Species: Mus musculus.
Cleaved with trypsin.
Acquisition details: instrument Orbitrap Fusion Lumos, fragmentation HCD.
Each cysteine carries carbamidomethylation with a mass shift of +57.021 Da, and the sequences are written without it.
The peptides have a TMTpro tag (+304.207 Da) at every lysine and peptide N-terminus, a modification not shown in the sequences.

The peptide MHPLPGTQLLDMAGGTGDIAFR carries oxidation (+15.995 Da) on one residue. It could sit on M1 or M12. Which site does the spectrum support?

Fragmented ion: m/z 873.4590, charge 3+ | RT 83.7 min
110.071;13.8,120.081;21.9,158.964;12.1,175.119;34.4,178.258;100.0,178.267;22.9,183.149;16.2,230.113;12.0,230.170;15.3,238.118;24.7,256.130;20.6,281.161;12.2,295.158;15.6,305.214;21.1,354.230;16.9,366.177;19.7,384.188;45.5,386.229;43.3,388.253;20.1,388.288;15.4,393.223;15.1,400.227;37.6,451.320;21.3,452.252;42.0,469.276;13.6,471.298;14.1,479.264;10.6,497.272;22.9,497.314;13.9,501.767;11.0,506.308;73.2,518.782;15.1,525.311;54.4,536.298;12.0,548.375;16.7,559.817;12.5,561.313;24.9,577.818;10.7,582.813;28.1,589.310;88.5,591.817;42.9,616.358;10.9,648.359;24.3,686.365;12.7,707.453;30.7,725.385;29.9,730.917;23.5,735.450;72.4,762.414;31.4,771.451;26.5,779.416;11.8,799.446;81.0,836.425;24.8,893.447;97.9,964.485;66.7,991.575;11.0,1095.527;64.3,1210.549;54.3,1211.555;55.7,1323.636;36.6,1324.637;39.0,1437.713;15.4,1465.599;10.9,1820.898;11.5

Site: M1. Peptide: M[Oxidation]HPLPGTQLLDMAGGTGDIAFR. Looking at b2 at 589.310, b4 at 799.446 and y11 at 1095.527, the match is with M1, not with M12.

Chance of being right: 90%
Identified fragments:
mz,ion
110.07,immonium H
120.08,immonium F
175.12,y1
230.11,internal TQ
238.12,internal PGT-H2O
256.13,internal PGT
295.16,b2^2
305.21,tag ion
384.19,internal PGTQ
393.22,y3
400.23,b4^2
452.25,b1
497.27,internal PGTQL
506.31,y4
518.78,b7-H2O^2
525.31,b2-CH4SO
561.31,a2
582.81,b8-H2O^2
589.31,b2
591.82,b8^2
648.36,b9^2
686.37,b3
735.45,b4-CH4SO
762.41,b11^2
771.45,a4
799.45,b4
836.43,y8
893.45,y9
964.49,y10
1095.53,y11
1210.55,y12
1211.56,y12 M+1
1323.64,y13
1324.64,y13 M+1